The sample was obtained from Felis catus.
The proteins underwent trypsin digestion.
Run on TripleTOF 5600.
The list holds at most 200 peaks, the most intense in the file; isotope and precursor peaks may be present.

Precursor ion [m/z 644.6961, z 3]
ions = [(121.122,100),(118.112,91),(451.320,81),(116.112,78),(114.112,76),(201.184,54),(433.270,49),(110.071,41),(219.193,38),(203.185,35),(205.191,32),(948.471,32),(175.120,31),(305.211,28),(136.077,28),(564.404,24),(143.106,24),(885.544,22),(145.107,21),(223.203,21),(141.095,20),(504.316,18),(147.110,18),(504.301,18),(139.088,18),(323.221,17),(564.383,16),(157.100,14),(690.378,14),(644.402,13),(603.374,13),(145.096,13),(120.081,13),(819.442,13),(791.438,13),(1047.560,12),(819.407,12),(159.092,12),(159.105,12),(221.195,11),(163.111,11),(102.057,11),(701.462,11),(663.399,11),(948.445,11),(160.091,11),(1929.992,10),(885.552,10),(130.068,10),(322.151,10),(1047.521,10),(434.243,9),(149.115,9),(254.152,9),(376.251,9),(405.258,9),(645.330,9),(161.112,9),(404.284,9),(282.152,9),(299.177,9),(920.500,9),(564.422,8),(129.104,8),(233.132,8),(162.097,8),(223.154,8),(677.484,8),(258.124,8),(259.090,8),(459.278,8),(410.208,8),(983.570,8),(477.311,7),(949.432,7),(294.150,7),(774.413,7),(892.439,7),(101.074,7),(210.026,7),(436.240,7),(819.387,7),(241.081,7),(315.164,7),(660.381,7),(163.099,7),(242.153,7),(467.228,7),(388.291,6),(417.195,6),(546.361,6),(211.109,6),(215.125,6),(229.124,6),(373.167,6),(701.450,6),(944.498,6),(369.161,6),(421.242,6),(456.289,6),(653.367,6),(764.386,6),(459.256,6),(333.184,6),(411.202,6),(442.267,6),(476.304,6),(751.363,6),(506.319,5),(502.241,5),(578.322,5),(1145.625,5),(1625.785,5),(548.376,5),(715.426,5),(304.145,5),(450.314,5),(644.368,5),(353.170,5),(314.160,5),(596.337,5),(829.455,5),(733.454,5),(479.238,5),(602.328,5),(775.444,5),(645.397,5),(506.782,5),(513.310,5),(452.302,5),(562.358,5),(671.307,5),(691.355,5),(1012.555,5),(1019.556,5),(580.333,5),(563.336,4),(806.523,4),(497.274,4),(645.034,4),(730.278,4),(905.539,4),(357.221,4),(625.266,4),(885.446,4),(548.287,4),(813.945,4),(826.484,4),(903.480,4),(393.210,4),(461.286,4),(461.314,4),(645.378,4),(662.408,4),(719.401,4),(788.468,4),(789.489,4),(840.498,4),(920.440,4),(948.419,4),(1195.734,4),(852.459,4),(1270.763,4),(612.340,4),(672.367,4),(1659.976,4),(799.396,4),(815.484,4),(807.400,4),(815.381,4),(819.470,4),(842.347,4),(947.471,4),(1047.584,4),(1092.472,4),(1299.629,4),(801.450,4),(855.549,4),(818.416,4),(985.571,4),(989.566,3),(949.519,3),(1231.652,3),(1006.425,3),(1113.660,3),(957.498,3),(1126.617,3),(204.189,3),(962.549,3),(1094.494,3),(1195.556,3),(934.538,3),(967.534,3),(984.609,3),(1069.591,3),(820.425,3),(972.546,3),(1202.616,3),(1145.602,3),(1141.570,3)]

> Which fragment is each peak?
102.06 imm. E | 110.07 imm. H | 114.11 reporter | 116.11 reporter | 118.11 reporter | 121.12 reporter | 159.09 imm. W | 305.21 whole tag | 322.15 internal PSH | 433.27 b1 | 451.32 y1 | 504.32 b2 | 564.40 y2 | 672.37 b3-H2O | 690.38 b3 | 701.46 y3 | 791.44 a4 | 819.44 b4 | 885.54 y5 | 948.47 b5 | 984.61 y6 | 1047.56 b6 | 1113.66 y7 | 1231.65 b8

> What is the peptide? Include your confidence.
(+304.21)-QAWEEVPSHIK(+304.21) [99%]

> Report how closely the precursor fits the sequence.
Compared with the calculated m/z (644.6981), the error amounts to -3.2 ppm.